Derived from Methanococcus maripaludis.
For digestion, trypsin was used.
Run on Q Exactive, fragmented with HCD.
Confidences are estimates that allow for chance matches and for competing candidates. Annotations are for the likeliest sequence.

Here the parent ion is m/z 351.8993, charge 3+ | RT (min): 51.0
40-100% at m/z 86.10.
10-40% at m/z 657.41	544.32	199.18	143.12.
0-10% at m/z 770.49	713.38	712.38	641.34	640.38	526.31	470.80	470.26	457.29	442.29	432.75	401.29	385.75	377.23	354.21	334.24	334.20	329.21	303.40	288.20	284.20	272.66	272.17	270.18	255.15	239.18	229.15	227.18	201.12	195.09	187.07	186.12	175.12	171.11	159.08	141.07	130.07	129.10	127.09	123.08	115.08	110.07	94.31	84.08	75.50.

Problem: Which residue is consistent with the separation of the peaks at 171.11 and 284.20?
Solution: Subtraction gives 113.09, which matches the residue mass of leucine or isoleucine (L/I) (113.08).

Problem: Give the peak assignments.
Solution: 175.12 (y1 +R); 272.17 (y2 +P); 457.29 (y4 +GK); 229.15 (y4++); 544.32 (y5 +S); 272.66 (y5++); 657.41 (y6 +L); 329.21 (y6++); 770.49 (y7 +L); 385.75 (y7++); 442.29 (y8++ +L); 470.80 (y9++ +G); 171.11 (b2 +LG); 284.20 (b3 +L); 255.15 (y2-NH3); 526.31 (y5-H2O); 640.38 (y6-NH3); 143.12 (a2); 186.12 (int GK); 199.18 (int LL-CO); 201.12 (int LS); 227.18 (int LL); 84.08 (immonium K-NH3); 86.10 (immonium L/I)

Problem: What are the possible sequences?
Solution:
1. LGLLLSGKPR [confident]

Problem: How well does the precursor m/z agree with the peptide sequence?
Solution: Using the theoretical m/z of 351.8975, one obtains an error of +5.2 ppm.

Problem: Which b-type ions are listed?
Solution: b2 and b3.